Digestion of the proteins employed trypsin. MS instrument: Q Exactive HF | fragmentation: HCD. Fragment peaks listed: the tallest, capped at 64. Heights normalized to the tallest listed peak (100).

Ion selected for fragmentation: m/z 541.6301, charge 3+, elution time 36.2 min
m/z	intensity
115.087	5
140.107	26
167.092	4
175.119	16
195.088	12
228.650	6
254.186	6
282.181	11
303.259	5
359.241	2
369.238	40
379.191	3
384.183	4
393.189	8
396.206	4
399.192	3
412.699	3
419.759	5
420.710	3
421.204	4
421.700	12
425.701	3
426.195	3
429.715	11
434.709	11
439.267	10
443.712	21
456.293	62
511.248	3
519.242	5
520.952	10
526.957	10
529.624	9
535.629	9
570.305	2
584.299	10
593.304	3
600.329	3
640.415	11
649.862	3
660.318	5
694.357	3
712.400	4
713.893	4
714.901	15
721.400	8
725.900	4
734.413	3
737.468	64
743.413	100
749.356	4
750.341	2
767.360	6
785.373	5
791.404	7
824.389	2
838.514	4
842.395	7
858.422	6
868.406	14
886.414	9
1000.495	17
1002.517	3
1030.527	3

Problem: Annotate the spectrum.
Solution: a2+ 167.092 | y1+ 175.119 | b2+ 195.088 | y3++ 228.650 | internal PK[Propionyl]-CO 254.186 | internal PK[Propionyl] 282.181 | y2+ 359.241 | y5++ 369.238 | b7-H2O++ 384.183 | b7++ 393.189 | y6++ 419.759 | b8-H2O++ 434.709 | y3-NH3+ 439.267 | b8++ 443.712 | y3+ 456.293 | parent-H2O+++ 535.629 | b10++ 584.299 | y4+ 640.415 | y11++ 714.901 | y12-H2O++ 734.413 | y5+ 737.468 | y12++ 743.413 | b7-H2O+ 767.360 | b7+ 785.373 | y6+ 838.514 | a8+ 858.422 | b8-H2O+ 868.406 | b8+ 886.414

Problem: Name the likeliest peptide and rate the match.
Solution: HGFREGTTPK[Propionyl]PK[Propionyl]R (0.90)

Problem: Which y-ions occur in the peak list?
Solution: y1, y2, y3, y4, y5, y6, y11 and y12.

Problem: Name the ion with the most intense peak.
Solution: The signal at m/z 743.413 is annotated y12++: the last 12 residues (GFREGTTPKPKR), charge 2+.